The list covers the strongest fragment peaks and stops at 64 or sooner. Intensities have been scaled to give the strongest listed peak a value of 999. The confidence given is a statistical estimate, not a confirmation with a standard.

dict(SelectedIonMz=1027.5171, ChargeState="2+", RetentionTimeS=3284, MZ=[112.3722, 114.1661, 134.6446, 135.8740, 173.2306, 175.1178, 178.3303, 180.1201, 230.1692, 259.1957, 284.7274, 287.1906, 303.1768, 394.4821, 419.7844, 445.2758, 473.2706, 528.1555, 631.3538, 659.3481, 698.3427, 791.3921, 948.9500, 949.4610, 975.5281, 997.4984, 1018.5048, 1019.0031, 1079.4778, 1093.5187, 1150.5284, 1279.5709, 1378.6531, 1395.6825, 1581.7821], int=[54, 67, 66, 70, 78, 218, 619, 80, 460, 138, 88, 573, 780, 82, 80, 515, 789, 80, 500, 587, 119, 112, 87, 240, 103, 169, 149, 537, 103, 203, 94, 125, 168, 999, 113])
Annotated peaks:
m/z 175.1178: y1
m/z 230.1692: cleaved tag
m/z 259.1957: a1
m/z 287.1906: b1
m/z 303.1768: y3
m/z 445.2758: a2
m/z 473.2706: b2
m/z 631.3538: a3
m/z 659.3481: b3
m/z 698.3427: y10^2
m/z 791.3921: y11^2
m/z 975.5281: y7
m/z 1018.5048: parent-H2O^2
m/z 1019.0031: parent-NH3^2
m/z 1079.4778: b6
m/z 1150.5284: b7
m/z 1279.5709: b8
m/z 1378.6531: y10-NH3
m/z 1395.6825: y10
m/z 1581.7821: y11
Sequence: [+229.1629]-GWWPC[+57.0215]YAEK[+229.1629]DGAR, 0.99
Precursor error: -2.4 ppm
Explained intensity: 78%
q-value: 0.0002
Protein: Myoferlin (MYOF, Q9NZM1)
Residues: 1948-1960
Taxon: Homo sapiens
Precursor neutral mass: 2053.020 Da
Residues the ladder does not order: P4-Y6, K9-D10, G11-A12

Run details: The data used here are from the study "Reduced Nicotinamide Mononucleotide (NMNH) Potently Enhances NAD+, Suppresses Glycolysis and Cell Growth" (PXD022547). Biological source: Homo sapiens. Proteins were digested with trypsin. Instrument: Orbitrap Fusion Lumos; fragmentation: HCD.